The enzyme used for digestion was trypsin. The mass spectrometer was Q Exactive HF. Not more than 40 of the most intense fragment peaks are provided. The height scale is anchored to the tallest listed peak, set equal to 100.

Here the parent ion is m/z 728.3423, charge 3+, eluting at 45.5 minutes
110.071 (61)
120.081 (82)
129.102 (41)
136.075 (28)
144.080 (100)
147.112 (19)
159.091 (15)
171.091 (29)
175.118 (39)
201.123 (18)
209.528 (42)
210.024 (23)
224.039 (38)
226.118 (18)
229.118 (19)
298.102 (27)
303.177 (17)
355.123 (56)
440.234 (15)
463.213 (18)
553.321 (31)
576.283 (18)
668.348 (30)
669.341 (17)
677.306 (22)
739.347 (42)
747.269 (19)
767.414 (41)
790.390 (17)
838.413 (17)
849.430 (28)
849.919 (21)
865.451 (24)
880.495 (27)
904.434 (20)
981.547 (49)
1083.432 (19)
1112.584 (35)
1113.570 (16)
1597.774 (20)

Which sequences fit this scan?
#1 (pyro)-QDAGMFDVSHMTIVDLHGAR [high]

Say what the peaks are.
m/z 110.071: imm. H
m/z 120.081: imm. F
m/z 175.118: y1
m/z 201.123: internal DL-CO
m/z 229.118: internal DL
m/z 298.102: b3
m/z 303.177: y3
m/z 355.123: b4
m/z 440.234: y4
m/z 553.321: y5
m/z 668.348: y6
m/z 767.414: y7
m/z 849.430: y15^2
m/z 880.495: y8
m/z 981.547: y9
m/z 1112.584: y10

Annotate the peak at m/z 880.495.
m/z 880.495 is identified as y8, representing the last 8 residues (IVDLHGAR), charge 1+.

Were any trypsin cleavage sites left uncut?
It has none.

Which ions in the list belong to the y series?
y1, y3, y4, y5, y6, y7, y8, y9, y10 and y15.

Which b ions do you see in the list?
b3 and b4.